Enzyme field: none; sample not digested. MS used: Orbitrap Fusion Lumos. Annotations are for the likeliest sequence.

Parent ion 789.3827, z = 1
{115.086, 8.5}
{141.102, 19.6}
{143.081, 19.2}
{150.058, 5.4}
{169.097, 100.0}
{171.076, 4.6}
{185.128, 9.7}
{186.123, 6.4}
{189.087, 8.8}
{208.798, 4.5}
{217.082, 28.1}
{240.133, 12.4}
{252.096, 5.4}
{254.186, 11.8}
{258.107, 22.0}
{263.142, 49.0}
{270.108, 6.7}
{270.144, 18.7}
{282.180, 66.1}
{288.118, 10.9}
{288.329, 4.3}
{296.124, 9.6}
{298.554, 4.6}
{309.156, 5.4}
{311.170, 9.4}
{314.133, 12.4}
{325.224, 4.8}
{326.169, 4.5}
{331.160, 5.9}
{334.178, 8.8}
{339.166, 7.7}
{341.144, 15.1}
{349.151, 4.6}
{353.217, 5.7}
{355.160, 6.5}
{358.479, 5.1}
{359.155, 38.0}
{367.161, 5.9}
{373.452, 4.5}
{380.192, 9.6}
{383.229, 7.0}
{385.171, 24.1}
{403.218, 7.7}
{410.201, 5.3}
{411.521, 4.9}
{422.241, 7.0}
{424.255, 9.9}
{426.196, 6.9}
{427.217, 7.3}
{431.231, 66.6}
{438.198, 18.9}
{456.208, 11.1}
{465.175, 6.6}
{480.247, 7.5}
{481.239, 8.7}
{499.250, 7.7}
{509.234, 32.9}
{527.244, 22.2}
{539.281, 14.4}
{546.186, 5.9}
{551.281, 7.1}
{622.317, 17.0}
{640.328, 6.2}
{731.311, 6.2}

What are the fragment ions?
- y1 +M, 150.058
- y2 +I, 263.142
- y3 +A, 334.178
- y4 +P, 431.231
- b2 +AA, 143.081
- b3 +D, 258.107
- b4 +T, 359.155
- b5 +P, 456.208
- b6 +A, 527.244
- b7 +I, 640.328
- b4-H2O, 341.144
- b5-H2O, 438.198
- b6-H2O, 509.234
- b7-H2O, 622.317
- a2, 115.086
- a4, 331.160
- a6, 499.250
- internal-ADT-H2O, 270.108
- internal-TPA, 270.144
- internal-PAI, 282.180
- internal-ADT, 288.118
- internal-DTP-H2O, 296.124
- internal-DTP, 314.133
- internal-TPAI, 383.229
- internal-ADTP, 385.171

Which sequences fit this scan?
AADTPAIM
ID confidence: high

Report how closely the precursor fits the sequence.
Calculated m/z: 789.3811; error: +2.0 ppm.

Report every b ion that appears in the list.
b2, b3, b4, b5, b6 and b7.

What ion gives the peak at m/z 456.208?
The ion b5 accounts for m/z 456.208: the first 5 residues (AADTP), charge 1+.

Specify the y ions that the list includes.
y1, y2, y3 and y4.